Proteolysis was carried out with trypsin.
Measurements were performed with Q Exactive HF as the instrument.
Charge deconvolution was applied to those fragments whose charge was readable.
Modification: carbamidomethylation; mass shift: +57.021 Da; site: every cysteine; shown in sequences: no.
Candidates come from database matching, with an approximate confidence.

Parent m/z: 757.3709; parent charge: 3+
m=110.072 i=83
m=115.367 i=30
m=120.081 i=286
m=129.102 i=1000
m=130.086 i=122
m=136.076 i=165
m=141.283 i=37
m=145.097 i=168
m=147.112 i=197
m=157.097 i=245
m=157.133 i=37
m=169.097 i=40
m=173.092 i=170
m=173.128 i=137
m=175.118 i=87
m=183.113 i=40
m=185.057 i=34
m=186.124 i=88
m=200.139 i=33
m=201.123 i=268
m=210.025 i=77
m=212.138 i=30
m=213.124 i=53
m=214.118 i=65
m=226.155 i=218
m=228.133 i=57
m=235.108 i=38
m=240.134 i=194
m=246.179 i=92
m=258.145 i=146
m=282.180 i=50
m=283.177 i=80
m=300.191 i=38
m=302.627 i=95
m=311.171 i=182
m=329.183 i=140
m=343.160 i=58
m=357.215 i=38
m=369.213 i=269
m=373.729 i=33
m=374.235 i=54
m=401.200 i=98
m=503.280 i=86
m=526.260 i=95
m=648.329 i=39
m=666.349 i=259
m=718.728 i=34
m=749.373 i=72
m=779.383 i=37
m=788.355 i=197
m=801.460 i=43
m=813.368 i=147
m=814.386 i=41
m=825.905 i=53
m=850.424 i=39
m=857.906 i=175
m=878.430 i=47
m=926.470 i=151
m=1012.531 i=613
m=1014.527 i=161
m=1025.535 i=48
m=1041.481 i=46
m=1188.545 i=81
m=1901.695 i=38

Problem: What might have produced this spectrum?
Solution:
#1 GVTALDPKANDFDLM(ox)YEQVK - 0.99

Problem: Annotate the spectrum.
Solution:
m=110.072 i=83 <unknown>
m=115.367 i=30 <unknown>
m=120.081 i=286 <F immonium>
m=129.102 i=1000 <a2>
m=130.086 i=122 <y1-NH3>
m=136.076 i=165 <Y immonium>
m=141.283 i=37 <unknown>
m=145.097 i=168 <int(TA-CO)>
m=147.112 i=197 <y1>
m=157.097 i=245 <b2>
m=157.133 i=37 <unknown>
m=169.097 i=40 <unknown>
m=173.092 i=170 <int(TA)>
m=173.128 i=137 <int(VT-CO)>
m=175.118 i=87 <unknown>
m=183.113 i=40 <int(VT-H2O)>
m=185.057 i=34 <unknown>
m=186.124 i=88 <unknown>
m=200.139 i=33 <int(KA)>
m=201.123 i=268 <int(VT)>
m=210.025 i=77 <unknown>
m=212.138 i=30 <unknown>
m=213.124 i=53 <unknown>
m=214.118 i=65 <unknown>
m=226.155 i=218 <int(PK)>
m=228.133 i=57 <int(QV)>
m=235.108 i=38 <unknown>
m=240.134 i=194 <b3-H2O>
m=246.179 i=92 <y2>
m=258.145 i=146 <b3>
m=282.180 i=50 <unknown>
m=283.177 i=80 <unknown>
m=300.191 i=38 <unknown>
m=302.627 i=95 <unknown>
m=311.171 i=182 <b4-H2O>
m=329.183 i=140 <b4>
m=343.160 i=58 <unknown>
m=357.215 i=38 <y3-NH3>
m=369.213 i=269 <unknown>
m=373.729 i=33 <unknown>
m=374.235 i=54 <y3>
m=401.200 i=98 <int(TALD)>
m=503.280 i=86 <y4>
m=526.260 i=95 <int(PKAND)>
m=648.329 i=39 <y5-H2O>
m=666.349 i=259 <y5>
m=718.728 i=34 <unknown>
m=749.373 i=72 <unknown>
m=779.383 i=37 <unknown>
m=788.355 i=197 <unknown>
m=801.460 i=43 <unknown>
m=813.368 i=147 <y6>
m=814.386 i=41 <unknown>
m=825.905 i=53 <unknown>
m=850.424 i=39 <unknown>
m=857.906 i=175 <unknown>
m=878.430 i=47 <unknown>
m=926.470 i=151 <y7>
m=1012.531 i=613 <unknown>
m=1014.527 i=161 <unknown>
m=1025.535 i=48 <unknown>
m=1041.481 i=46 <y8>
m=1188.545 i=81 <y9>
m=1901.695 i=38 <unknown>